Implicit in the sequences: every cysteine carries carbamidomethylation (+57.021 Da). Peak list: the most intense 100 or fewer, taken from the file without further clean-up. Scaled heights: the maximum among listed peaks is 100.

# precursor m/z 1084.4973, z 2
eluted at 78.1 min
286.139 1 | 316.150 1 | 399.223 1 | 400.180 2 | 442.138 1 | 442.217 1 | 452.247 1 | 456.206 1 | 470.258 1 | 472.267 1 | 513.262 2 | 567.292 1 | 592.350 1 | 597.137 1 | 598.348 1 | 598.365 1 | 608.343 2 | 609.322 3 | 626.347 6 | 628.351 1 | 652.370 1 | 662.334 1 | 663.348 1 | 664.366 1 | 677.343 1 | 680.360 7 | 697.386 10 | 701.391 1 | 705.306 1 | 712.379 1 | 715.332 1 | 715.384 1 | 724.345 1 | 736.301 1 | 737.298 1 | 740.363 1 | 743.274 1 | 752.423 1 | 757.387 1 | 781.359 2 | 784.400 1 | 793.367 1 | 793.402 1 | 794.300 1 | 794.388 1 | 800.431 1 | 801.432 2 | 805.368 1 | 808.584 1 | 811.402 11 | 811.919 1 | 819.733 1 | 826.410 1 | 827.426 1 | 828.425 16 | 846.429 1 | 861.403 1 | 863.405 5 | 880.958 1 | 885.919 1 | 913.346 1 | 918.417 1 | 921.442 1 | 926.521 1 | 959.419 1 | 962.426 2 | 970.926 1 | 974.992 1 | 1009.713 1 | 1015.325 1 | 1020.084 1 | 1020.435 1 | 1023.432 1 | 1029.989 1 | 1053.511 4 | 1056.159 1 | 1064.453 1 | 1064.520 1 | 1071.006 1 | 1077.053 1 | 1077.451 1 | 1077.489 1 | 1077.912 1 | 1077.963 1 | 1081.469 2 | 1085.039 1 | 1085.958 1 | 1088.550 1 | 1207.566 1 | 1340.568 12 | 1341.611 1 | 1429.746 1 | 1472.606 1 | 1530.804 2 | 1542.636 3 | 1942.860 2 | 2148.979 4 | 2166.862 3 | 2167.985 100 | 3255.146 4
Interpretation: NIGDLLAMPYGCGEQNM(ox)LR, 0.90
PTMs: oxidation on M17
Molecular formula: C90H146N26O30S3
Calculated monoisotopic mass: 2166.9860 Da
Error: -2.8 ppm
Matched intensity: 71%
Precursor neutral mass: 2166.980 Da
Order not shown by the fragments: N1-I2, G3-D4, P9-Y10, G13-E14, Q15-R19
Peak annotations:
  677.343 y5
  863.405 y7
  1023.432 y8
  1340.568 y11
  736.301 y12^2+
  1542.636 y13
  970.926 y17^2+
  400.180 b4
  513.262 b5
  626.347 b6
  697.386 b7
  828.425 b8
  1088.550 b10
  962.426 y17-17^2+
  608.343 b6-18
  609.322 b6-17
  680.360 b7-17
  811.402 b8-17
  598.348 a6
  800.431 a8
  2167.985 prec
  286.139 int(IGD)
  399.223 int(IGDL)

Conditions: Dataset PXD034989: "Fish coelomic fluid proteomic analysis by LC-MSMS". The protease used was trypsin. Spectra were acquired on timsTOF Pro.